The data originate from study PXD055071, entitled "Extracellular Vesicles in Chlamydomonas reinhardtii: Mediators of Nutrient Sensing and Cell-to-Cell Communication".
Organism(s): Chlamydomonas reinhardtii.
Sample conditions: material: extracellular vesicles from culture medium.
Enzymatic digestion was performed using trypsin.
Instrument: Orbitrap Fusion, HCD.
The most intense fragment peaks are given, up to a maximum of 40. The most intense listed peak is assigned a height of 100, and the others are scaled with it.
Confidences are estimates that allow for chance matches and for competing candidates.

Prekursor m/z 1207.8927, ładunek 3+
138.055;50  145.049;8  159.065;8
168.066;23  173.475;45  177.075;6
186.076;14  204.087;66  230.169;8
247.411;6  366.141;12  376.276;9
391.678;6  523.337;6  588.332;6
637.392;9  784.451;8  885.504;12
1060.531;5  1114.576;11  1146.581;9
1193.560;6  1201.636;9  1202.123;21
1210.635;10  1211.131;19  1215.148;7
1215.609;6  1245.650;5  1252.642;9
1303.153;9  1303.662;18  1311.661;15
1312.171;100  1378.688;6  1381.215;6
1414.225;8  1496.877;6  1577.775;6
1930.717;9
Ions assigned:
376.276  y1
523.337  y2
637.392  y3
784.451  y4
885.504  y5
1114.576  y8
1215.609  y9
1378.688  y10
138.055  oxonium HexNAc fragment
168.066  oxonium HexNAc-2H2O
186.076  oxonium HexNAc-H2O
204.087  oxonium HexNAc
366.141  oxonium HexHexNAc
1210.635  Y0^2
1312.171  Y1^2
230.169  whole tag
1211.131  Y0^2 13C
Putative peptide: [TMT6plex]-LLGNNSDVYTGGDTFNFK[TMT6plex], glycosylated (about 1200 Da of glycan, composition uncertain), taking the precursor as the M+1 isotope peak
Assignment confidence: fairly high
Precursor neutral mass: 3620.656 Da